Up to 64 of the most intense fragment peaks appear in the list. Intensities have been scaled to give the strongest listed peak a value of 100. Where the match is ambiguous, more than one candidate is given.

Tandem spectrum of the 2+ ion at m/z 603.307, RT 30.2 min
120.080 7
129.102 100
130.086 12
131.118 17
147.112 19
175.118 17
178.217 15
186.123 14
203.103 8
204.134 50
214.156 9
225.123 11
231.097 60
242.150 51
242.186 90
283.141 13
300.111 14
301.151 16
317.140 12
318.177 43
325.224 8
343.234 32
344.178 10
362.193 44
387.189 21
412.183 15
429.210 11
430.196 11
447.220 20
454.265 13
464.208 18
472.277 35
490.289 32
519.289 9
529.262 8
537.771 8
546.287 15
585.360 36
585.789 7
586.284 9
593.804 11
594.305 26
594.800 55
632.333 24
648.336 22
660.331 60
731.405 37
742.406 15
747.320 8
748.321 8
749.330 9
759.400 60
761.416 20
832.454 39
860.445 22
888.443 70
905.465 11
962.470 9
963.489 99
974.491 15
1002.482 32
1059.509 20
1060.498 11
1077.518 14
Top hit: C[Carbamidomethyl]RFPVVENGK
ID confidence: 0.99
Chemical formula: C52H84N16O15S
Monoisotopic mass: 1204.6023 Da
Bond coverage: 7 of 9
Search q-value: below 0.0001
From protein: Membrane cofactor protein (CD46, P15529)
Position in protein: 228-237
Taxon: Homo sapiens
Order not fixed by the main ion series: C1-R2, P4-V5
Peak identities:
* 147.112 = y1
* 204.134 = y2
* 318.177 = y3
* 447.220 = y4
* 546.287 = y5
* 742.406 = y7
* 317.140 = b2
* 464.208 = b3
* 660.331 = b5
* 759.400 = b6
* 888.443 = b7
* 1002.482 = b8
* 1059.509 = b9
* 129.102 = y1-H2O
* 130.086 = y1-NH3
* 186.123 = y2-H2O
* 301.151 = y3-NH3
* 429.210 = y4-H2O
* 430.196 = y4-NH3
* 529.262 = y5-NH3
* 300.111 = b2-NH3
* 632.333 = a5
* 731.405 = a6
* 860.445 = a7
* 974.491 = a8
* 594.305 = precursor-H2O++
* 594.800 = precursor-NH3++
* 120.080 = imm. F
Likely interfering peptide: LQMAIEESKR/2 at m/z 602.82, with y1 175.118, b2 242.150, y4 519.289, y5 648.336, y6 761.416, y7 832.454, y8 963.489

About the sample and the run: Origin (species): Homo sapiens. Recorded for this sample: material: retinal pigment epithelium, organelle-enriched fraction; clinical group: early AMD (Minnesota Grading System stage 2). The proteins were cleaved with trypsin. For these measurements the instrument was Orbitrap Fusion Lumos.